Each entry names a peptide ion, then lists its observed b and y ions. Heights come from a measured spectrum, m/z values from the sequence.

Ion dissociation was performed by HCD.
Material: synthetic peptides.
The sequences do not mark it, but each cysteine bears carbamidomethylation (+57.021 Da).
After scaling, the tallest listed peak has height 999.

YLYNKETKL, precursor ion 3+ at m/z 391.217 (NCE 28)
x=132.102 y=150 y1
x=260.197 y=130 y2
x=277.155 y=270 b2
x=309.695 y=40 y5²⁺
x=361.245 y=200 y3
x=366.716 y=210 y6²⁺
x=406.203 y=40 b6²⁺
x=448.248 y=999 y7²⁺
x=490.287 y=170 y4
x=504.790 y=539 y8²⁺
x=618.382 y=330 y5
x=732.425 y=480 y6
x=895.488 y=240 y7

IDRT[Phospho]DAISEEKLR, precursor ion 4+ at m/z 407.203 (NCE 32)
x=175.119 y=240 y1
x=208.653 y=30 y3²⁺
x=229.118 y=30 b2
x=273.174 y=50 y4²⁺
x=288.203 y=200 y2
x=337.695 y=20 y5²⁺
x=354.193 y=20 y9³⁺
x=381.211 y=390 y6²⁺
x=385.219 y=50 b3
x=416.298 y=270 y3
x=437.753 y=70 y7²⁺
x=473.272 y=40 y8²⁺
x=504.907 y=60 y12³⁺
x=541.232 y=579 b9²⁺
x=545.341 y=450 y4
x=674.383 y=310 y5
x=681.260 y=50 b5
x=752.297 y=90 b6
x=761.415 y=999 y6
x=874.499 y=50 y7

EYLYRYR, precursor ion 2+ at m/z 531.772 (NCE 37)
x=175.119 y=702 y1
x=293.113 y=526 b2
x=329.177 y=108 y4²⁺
x=338.182 y=351 y2
x=385.719 y=243 y5²⁺
x=406.197 y=54 b3
x=467.251 y=999 y6²⁺
x=494.283 y=81 y3
x=657.347 y=216 y4
x=725.362 y=216 b5
x=770.431 y=189 y5
x=888.425 y=95 b6

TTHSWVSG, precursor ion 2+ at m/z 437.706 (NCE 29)
x=163.071 y=999 y2
x=203.103 y=20 b2
x=262.140 y=10 y3
x=307.140 y=60 b5²⁺
x=336.659 y=20 y6²⁺
x=340.162 y=140 b3
x=400.190 y=40 b7²⁺
x=427.194 y=240 b4
x=613.273 y=260 b5
x=672.310 y=20 y6
x=712.341 y=160 b6

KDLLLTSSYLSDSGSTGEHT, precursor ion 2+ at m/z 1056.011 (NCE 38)
x=244.129 y=849 b2
x=257.124 y=999 y2
x=357.213 y=889 b3
x=386.167 y=90 y3
x=443.188 y=320 y4
x=470.297 y=440 b4
x=544.236 y=240 y5
x=583.381 y=130 b5
x=631.268 y=190 y6
x=684.429 y=40 b6
x=688.290 y=210 y7
x=771.461 y=40 b7
x=775.322 y=370 y8
x=890.349 y=100 y9
x=977.381 y=190 y10
x=1021.556 y=50 b9
x=1090.465 y=110 y11
x=1253.528 y=40 y12
x=1427.592 y=50 y14

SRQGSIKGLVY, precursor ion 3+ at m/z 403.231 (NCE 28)
x=182.081 y=999 y1
x=244.140 y=40 b2
x=281.150 y=30 y2
x=372.199 y=20 b3
x=379.219 y=60 b7²⁺
x=407.730 y=230 b8²⁺
x=429.220 y=20 b4
x=464.272 y=430 b9²⁺
x=513.806 y=180 b10²⁺
x=516.253 y=100 b5
x=579.350 y=30 y5
x=629.337 y=430 b6
x=757.432 y=290 b7
x=814.453 y=50 b8
x=927.537 y=30 b9

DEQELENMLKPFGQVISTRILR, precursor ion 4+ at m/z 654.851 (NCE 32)
x=175.119 y=60 y1
x=245.077 y=270 b2
x=373.135 y=90 b3
x=462.945 y=80 y12³⁺
x=479.314 y=20 y8²⁺
x=502.178 y=70 b4
x=505.644 y=70 y13³⁺
x=543.343 y=20 y9²⁺
x=571.854 y=50 y10²⁺
x=587.019 y=40 y15³⁺
x=615.262 y=10 b5
x=625.033 y=180 y16³⁺
x=645.388 y=60 y11²⁺
x=668.047 y=240 y17³⁺
x=693.914 y=999 y12²⁺
x=705.742 y=330 y18³⁺
x=748.756 y=320 y19³⁺
x=757.962 y=220 y13²⁺
x=791.442 y=130 y20³⁺
x=814.504 y=140 y14²⁺
x=880.024 y=40 y15²⁺
x=937.046 y=50 y16²⁺
x=1001.567 y=40 y17²⁺
x=1058.109 y=20 y18²⁺

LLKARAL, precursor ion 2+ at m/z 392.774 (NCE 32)
x=132.102 y=10 y1
x=227.175 y=40 b2
x=279.690 y=130 y5²⁺
x=336.232 y=160 y6²⁺
x=359.240 y=30 y3
x=430.277 y=390 y4
x=558.372 y=999 y5
x=671.456 y=300 y6

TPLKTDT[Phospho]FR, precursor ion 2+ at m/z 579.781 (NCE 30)
x=175.119 y=410 y1
x=199.108 y=470 b2
x=312.192 y=400 b3
x=322.187 y=999 y2
x=440.287 y=280 b4
x=529.258 y=559 y8²⁺
x=656.361 y=160 b6
x=719.276 y=380 y5
x=847.371 y=410 y6
x=960.455 y=330 y7